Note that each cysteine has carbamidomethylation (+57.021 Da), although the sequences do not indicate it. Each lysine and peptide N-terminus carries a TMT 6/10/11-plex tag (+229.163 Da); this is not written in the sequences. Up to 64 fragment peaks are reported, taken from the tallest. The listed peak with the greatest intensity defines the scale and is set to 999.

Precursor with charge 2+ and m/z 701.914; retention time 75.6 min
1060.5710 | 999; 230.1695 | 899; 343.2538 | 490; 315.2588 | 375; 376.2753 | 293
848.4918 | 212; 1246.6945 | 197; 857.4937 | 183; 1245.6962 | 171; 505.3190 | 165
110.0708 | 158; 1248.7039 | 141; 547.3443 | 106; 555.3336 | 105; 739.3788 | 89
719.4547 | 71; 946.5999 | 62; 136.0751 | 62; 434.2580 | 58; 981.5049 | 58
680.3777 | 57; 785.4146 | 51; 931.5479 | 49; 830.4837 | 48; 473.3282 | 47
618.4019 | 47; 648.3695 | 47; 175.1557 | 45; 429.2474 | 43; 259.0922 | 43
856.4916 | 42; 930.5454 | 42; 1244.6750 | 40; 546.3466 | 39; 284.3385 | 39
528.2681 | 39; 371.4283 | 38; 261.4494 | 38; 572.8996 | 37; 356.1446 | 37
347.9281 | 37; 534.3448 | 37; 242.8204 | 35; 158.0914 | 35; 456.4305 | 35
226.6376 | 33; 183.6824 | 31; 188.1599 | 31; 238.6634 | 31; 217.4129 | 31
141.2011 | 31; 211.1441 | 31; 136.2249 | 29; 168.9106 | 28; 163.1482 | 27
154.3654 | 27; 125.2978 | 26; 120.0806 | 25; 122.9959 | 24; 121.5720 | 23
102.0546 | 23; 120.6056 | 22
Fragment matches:
y1: 376.2753
y2: 505.3190
y3: 618.4019
y4: 719.4547
y5: 848.4918
y7: 1060.5710
b1: 343.2538
b3: 555.3336
y5-H2O: 830.4837
a1: 315.2588
imm E: 102.0546
cleaved tag: 230.1695
Sequence: IPDETLEK
Probability correct: 99%
Mods: only the fixed ones
Formula: C57[13C]8H109N11[15N]2O20
Calculated monoisotopic mass: 1401.8121 Da
Explained intensity: 58%
Bond coverage: 6 of 7
Neutral mass: 1401.813 Da
Residues whose order the peaks leave open: P2-D3

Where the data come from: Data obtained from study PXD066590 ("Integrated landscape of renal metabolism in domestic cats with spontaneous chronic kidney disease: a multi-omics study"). organism=Felis catus. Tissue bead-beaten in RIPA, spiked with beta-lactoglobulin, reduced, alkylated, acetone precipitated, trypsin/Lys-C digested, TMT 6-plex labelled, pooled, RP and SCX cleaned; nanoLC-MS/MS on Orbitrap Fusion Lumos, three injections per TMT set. Experimental condition: material: kidney cortex. Peptides were produced with trypsin as the protease. Spectra from Orbitrap Fusion Lumos.